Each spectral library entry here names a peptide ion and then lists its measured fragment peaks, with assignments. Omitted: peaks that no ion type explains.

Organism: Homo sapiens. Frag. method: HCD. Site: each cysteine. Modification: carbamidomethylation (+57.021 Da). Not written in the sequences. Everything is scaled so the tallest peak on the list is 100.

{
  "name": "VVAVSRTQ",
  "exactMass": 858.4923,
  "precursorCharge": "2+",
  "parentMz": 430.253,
  "masses": [143.118,171.113,171.149,199.144,248.123,270.181,474.233,491.256,590.324,643.350,644.335,661.361,760.429],
  "heights": [5,4,46,19,1,5,1,15,18,2,3,100,11],
  "label": ["int(VA-CO)","int(VA)","a2+","b2+","y2+","b3+","y4-NH3+","y4+","y5+","y6-H2O+","y6-NH3+","y6+","y7+"]
}
Match confidence: 0.99

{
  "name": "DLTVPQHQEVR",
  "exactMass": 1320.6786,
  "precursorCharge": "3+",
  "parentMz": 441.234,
  "masses": [110.071,175.119,198.124,201.123,211.108,226.118,229.118,274.187,312.156,330.167,334.677,389.703,390.195,398.705,403.230,411.221,438.226,438.723,447.233,496.767,531.287,547.292,620.281,668.348,796.404,893.458],
  "heights": [7,7,2,88,2,14,15,16,12,2,20,5,4,2,5,2,2,5,100,10,18,4,5,40,7,35],
  "label": ["imm H","y1+","int(PQ-CO)","a2+","b2-H2O+","int(PQ)","b2+","y2+","b3-H2O+","b3+","y5++","y6-H2O++","y6-NH3++","y6++","y3+","b4-H2O+","y7-H2O++","y7-NH3++","y7++","y8++","y4+","y9++","int(PQHQE)","y5+","y6+","y7+"]
}
Match confidence: 0.99

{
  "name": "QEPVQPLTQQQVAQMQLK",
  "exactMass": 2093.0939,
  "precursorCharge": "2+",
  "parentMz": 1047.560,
  "masses": [147.113,169.134,183.150,197.129,211.145,214.155,215.140,226.119,228.135,230.114,240.098,242.151,258.109,260.197,325.188,337.150,338.136,355.161,371.231,422.238,436.220,437.205,471.256,519.298,564.278,582.288,696.365,718.392,756.916,800.440,811.939,812.441,817.460,945.522,1073.578,1201.637,1302.677,1512.826],
  "heights": [9,42,8,22,7,11,8,5,7,10,19,5,10,6,72,6,12,10,5,5,8,12,6,9,7,17,7,31,12,6,9,18,10,10,9,9,23,100],
  "label": ["y1+","int(PV-CO)","int(PL-CO)","int(PV)","int(PL)","int(QL-CO)","int(LT)","int(QP)","int(VQ)","a2+","b2-H2O+","int(QL)","b2+","y2+","int(PVQ)","b3-H2O+","b3-NH3+","b3+","y3-NH3+","int(PVQP)","b4-H2O+","b4-NH3+","int(LTQQ)","y4+","b5-H2O+","b5+","int(PLTQQQ)","y6+","y13++","y7-NH3+","y14-H2O++","y14-NH3++","y7+","y8+","y9+","y10+","y11+","y13+"]
}
Match confidence: 0.99